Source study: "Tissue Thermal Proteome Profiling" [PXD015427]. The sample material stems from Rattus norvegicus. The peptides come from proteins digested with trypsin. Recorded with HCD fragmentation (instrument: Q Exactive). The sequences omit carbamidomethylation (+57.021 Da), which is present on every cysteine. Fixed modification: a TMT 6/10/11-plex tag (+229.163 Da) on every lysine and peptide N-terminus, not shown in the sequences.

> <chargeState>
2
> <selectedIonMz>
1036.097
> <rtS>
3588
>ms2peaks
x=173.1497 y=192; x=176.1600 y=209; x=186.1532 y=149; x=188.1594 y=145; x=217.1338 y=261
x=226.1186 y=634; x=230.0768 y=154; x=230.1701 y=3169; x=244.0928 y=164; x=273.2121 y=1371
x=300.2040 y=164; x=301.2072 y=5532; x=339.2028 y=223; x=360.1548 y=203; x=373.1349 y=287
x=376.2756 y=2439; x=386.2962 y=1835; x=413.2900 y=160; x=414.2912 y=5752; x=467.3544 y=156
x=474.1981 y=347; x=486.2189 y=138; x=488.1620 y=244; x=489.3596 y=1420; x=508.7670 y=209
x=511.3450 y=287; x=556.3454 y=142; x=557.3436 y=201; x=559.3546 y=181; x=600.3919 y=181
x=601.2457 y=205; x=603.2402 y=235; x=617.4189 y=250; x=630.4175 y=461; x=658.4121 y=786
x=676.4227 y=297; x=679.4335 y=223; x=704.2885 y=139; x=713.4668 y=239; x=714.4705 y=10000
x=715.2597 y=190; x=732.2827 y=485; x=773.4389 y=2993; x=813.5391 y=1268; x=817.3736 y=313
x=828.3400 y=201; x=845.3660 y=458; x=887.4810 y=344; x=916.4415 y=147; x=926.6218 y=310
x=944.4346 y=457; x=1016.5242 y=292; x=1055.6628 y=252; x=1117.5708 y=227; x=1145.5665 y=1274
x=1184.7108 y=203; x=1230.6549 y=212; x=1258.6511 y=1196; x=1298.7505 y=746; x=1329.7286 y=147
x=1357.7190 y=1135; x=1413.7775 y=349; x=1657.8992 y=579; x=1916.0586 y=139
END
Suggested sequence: LPFWNEEIVPQIK
Est. probability: 90%
Molecular formula: C94[13C]8H157N19[15N]2O24
Share of listed intensity explained: 46%
Bonds covered: 9 of 12
Taxon: Rattus norvegicus
Residues the ladder does not order: L1-W4
Peak assignments: {"whole tag": 230.1701, "internal PQI": 339.2028, "internal NEE": 373.1349, "y1": 376.2756, "internal NEEI": 486.2189, "y2": 489.3596, "y3-NH3": 600.3919, "y3": 617.4189, "y4": 714.4705, "y5": 813.5391, "y6": 926.6218, "y7": 1055.6628, "b7": 1145.5665, "y8": 1184.7108, "b8": 1258.6511, "y9": 1298.7505, "b9": 1357.7190}